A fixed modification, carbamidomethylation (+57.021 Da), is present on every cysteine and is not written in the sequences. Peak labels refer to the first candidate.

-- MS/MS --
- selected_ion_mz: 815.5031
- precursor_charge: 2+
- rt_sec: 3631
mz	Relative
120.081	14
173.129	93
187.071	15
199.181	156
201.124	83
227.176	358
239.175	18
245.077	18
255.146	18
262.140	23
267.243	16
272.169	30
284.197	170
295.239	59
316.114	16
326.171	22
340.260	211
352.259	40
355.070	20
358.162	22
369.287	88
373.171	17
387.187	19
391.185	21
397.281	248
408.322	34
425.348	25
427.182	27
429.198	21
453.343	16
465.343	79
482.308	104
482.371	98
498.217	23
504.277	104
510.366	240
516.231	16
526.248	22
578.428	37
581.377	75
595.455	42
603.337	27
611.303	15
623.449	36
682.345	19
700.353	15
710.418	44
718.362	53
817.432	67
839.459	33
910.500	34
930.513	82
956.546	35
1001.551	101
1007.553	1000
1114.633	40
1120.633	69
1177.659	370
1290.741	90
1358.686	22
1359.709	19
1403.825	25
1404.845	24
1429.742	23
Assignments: 272.169 y2, 482.308 y4, 581.377 y5, 710.418 y6, 839.459 y7, 910.500 y8, 1007.553 y9, 504.277 y9++, 1120.633 y10, 1177.659 y11, 1290.741 y12, 1403.825 y13, 227.176 b2, 340.260 b3, 453.343 b4, 510.366 b5, 623.449 b6, 255.146 y2-NH3, 199.181 a2, 425.348 a4, 482.371 a5, 595.455 a6, 284.197 internal LIG, 326.171 internal EVP, 358.162 internal EEV, 397.281 internal LLIG, 427.182 internal PAEE, 429.198 internal AEEV, 526.248 internal PAEEV
Best match: LLLIGLPAEEVPLPR
Assignment confidence: 99%
Modified residues: none | Precursor mass error: +3.1 ppm | Explained intensity: 74% | Taxon: Homo sapiens | Measured neutral mass: 1628.992 Da

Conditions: The origin of the sample is Homo sapiens. Digested with trypsin. Fragment ions were generated by HCD.